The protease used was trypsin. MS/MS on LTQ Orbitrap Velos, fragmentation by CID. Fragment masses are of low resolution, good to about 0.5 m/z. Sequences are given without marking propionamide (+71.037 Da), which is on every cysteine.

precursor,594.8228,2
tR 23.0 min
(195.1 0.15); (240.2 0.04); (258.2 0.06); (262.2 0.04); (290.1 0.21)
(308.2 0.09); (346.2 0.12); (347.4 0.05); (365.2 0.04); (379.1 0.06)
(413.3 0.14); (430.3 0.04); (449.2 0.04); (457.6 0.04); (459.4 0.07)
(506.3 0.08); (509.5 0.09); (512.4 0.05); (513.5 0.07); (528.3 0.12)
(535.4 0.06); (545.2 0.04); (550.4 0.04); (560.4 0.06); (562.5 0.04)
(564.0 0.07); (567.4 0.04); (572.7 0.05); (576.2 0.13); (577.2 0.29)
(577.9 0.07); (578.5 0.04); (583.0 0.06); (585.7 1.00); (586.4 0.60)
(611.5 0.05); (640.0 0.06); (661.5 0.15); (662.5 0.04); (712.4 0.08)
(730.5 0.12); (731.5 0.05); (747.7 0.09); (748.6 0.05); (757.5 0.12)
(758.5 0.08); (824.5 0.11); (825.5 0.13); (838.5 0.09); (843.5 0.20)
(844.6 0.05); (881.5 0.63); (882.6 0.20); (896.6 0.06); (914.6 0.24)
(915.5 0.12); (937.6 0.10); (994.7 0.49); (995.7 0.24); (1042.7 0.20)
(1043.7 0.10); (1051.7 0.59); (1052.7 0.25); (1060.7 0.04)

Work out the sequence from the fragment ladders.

The 2+ precursor at m/z 594.8228 corresponds to a neutral mass of 1187.631 Da.

y series, C-terminal residue first, counted from water plus a proton (19.018):
y(n) 346.2: +327.2 = an unassigned stretch
y(n) 459.4: +113.2 = L/I
y(n) 560.4: +101.0 = T
y(n) 661.5: +101.1 = T
y(n) 824.5: +163.0 = Y
y(n) 881.5: +57.0 = G
y(n) 994.7: +113.2 = L/I
y(n) 1051.7: +57.0 = G
Delta mass, final y ion to intact peptide (MH+): 136.9 = H

Reading the b ions from the N-terminus, with a proton (1.007) as the start:
b2 195.1: +194.1 = a gap that fits G + H, or P + P (order open)
b3 308.2: +113.1 = L/I
b4 365.2: +57.0 = G
b5 528.3: +163.1 = Y
b7 730.5: +202.2 = a gap that fits A + M, or D + S, or T + T (order open)
b8 843.5: +113.0 = L/I
b9 914.6: +71.1 = A
b10 1042.7: +128.1 = K/Q
Step from the last b ion to MH+ less water: 127.9 = K/Q

Result: HGLGYTTIAQK, 1187.630 Da (calculated). The ladders do not distinguish L from I or K from Q.

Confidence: confident
Fragment annotation:
| m/z | ion |
|---|---|
| 195.1 | b2 |
| 258.2 | y2-NH3 |
| 290.1 | b3-H2O |
| 308.2 | b3 |
| 346.2 | y3 |
| 365.2 | b4 |
| 459.4 | y4 |
| 528.3 | b5 |
| 560.4 | y5 |
| 585.7 | p-H2O 2+ |
| 611.5 | b6-H2O |
| 661.5 | y6 |
| 662.5 | y6 isotope |
| 712.4 | b7-H2O |
| 730.5 | b7 |
| 731.5 | b7 isotope |
| 824.5 | y7 |
| 825.5 | b8-H2O |
| 843.5 | b8 |
| 844.6 | b8 isotope |
| 881.5 | y8 |
| 882.6 | y8 isotope |
| 896.6 | b9-H2O |
| 914.6 | b9 |
| 915.5 | b9 isotope |
| 994.7 | y9 |
| 995.7 | y9 isotope |
| 1042.7 | b10 |
| 1043.7 | b10 isotope |
| 1051.7 | y10 |
| 1052.7 | y10 isotope |